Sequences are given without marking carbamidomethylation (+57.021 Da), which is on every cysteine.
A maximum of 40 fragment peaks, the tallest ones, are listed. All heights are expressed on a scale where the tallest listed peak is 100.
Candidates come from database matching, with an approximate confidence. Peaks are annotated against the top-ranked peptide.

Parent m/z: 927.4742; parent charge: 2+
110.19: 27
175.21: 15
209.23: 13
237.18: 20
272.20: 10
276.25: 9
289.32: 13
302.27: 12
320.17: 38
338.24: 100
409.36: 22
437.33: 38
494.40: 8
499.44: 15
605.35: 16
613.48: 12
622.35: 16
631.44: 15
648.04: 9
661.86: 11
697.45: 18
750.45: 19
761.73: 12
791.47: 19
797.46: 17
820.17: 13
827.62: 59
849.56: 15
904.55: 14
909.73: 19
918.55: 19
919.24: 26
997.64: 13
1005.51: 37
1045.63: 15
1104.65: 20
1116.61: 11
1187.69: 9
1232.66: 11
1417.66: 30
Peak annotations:
- b(3), 338.24
- y(14)^2, 827.62
- b(4), 437.33
- b(3)-H2O, 320.17
- y(8), 1005.51
- y(12), 1417.66
- immonium H, 110.19
- a(4), 409.36
- y(9), 1104.65
- b(7), 750.45
- y(6), 791.47
- prec-H2O^2, 918.55
- b(6)-NH3, 605.35
- b(6), 622.35
- b(10)-H2O, 1045.63
- b(8), 849.56
- y(1), 175.21
- y(5), 631.44
- y(7), 904.55
- y(2), 289.32
- y(5)-H2O, 613.48
- y(10), 1232.66
- y(2)-NH3, 272.20
- b(5), 494.40
Candidate peptides:
1. LSHVGQQVTLCGWVNR | 99%
Error: -1.5 ppm; Share of listed intensity explained: 72%; Cleavages seen: 12 of 15; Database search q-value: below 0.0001; Precursor neutral mass: 1852.934 Da; Stretches of unproven order: L1-S2, G12-V14

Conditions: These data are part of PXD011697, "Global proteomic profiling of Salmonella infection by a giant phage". Digestion of the proteins employed trypsin. The instrument used was Orbitrap Fusion Lumos. Fragment tolerance: 0.5 m/z.